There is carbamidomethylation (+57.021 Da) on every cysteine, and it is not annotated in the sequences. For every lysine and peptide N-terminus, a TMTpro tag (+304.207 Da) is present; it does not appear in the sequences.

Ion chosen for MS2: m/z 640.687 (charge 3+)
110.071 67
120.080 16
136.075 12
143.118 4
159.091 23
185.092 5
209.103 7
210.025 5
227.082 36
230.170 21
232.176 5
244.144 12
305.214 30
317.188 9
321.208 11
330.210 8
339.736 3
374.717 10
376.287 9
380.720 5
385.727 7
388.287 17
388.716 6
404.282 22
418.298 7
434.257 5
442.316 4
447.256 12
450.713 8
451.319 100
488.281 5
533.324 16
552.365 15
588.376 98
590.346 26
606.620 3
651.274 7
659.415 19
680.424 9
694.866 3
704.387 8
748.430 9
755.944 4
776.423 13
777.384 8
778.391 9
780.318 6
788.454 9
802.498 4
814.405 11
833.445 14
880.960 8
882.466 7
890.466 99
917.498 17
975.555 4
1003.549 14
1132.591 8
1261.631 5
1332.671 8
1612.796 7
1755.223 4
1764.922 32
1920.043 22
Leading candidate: VEGWGGIEEAHK
Estimated probability: 99%
Alternatives: -
Modified residues: only the fixed ones
Matched intensity: 64%
Cleavages seen: 11 of 11
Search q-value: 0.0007
Precursor neutral mass: 1919.039 Da
Fragment matches:
110.071 67 imm(H)
120.080 16 ?
136.075 12 ?
143.118 4 ?
159.091 23 imm(W)
185.092 5 ?
209.103 7 int. AH
210.025 5 ?
227.082 36 ?
230.170 21 ?
232.176 5 ?
244.144 12 ?
305.214 30 cleaved tag
317.188 9 ?
321.208 11 ?
330.210 8 y3++
339.736 3 ?
374.717 10 ?
376.287 9 a1
380.720 5 ?
385.727 7 y4-H2O++
388.287 17 ?
388.716 6 ?
404.282 22 b1
418.298 7 ?
434.257 5 ?
442.316 4 ?
447.256 12 ?
450.713 8 ?
451.319 100 y1
488.281 5 ?
533.324 16 b2
552.365 15 ?
588.376 98 y2
590.346 26 b3
606.620 3 ?
651.274 7 ?
659.415 19 y3
680.424 9 ?
694.866 3 ?
704.387 8 ?
748.430 9 a4
755.944 4 ?
776.423 13 b4
777.384 8 ?
778.391 9 ?
780.318 6 ?
788.454 9 y4
802.498 4 ?
814.405 11 ?
833.445 14 b5
880.960 8 ?
882.466 7 ?
890.466 99 b6
917.498 17 y5
975.555 4 a7
1003.549 14 b7
1132.591 8 b8
1261.631 5 b9
1332.671 8 b10
1612.796 7 ?
1755.223 4 ?
1764.922 32 ?
1920.043 22 parent

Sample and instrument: Enzyme used for proteolysis: trypsin. Data acquired on Orbitrap Exploris 480. Fragments with a clear isotope pattern were recalculated as singly charged ions.